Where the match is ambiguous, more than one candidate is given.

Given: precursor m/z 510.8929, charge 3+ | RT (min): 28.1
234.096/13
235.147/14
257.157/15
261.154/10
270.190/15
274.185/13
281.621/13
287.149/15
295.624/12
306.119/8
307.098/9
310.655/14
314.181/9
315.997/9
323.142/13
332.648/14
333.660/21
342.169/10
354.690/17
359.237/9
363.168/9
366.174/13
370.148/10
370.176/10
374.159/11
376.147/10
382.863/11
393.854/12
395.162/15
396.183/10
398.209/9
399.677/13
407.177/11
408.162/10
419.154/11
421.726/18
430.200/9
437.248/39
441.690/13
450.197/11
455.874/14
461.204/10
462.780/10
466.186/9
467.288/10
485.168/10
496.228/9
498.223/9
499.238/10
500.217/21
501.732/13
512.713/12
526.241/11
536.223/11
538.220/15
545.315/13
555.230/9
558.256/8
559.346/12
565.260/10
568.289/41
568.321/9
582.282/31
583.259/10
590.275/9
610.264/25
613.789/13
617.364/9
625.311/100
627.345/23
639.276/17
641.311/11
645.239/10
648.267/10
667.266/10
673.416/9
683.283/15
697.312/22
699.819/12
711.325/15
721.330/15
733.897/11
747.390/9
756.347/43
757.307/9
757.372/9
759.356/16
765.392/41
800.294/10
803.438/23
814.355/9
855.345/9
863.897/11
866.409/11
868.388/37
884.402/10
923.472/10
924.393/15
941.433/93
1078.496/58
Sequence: M[+15.9949]SAFHGQMGMYVR
Certainty: 0.99
Other candidates: none in contention
PTMs: oxidation on M1
Elemental formula: C65H99N19O18S3
Precursor mass error: -0.6 ppm
Backbone bonds with an ion: 8 of 12
From protein: Probable glycine dehydrogenase (decarboxylating) subunit 2 (gcvPB, Q9A354)
Precursor neutral mass: 1529.657 Da
Annotation: 257.157 y2-NH3, 274.185 y2, 295.624 b5++, 323.142 internal HGQ, 437.248 y3, 526.241 b5-CH4SO, 568.289 y4, 583.259 b6-CH4SO, 625.311 y5, 756.347 y6, 757.307 b7-H2O, 884.402 y7, 924.393 y8-NH3, 941.433 y8, 1078.496 y9

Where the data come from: Material from Caulobacter vibrioides NA1000 was analysed. Enzymatic digestion was performed using trypsin. Which instrument? timsTOF Pro.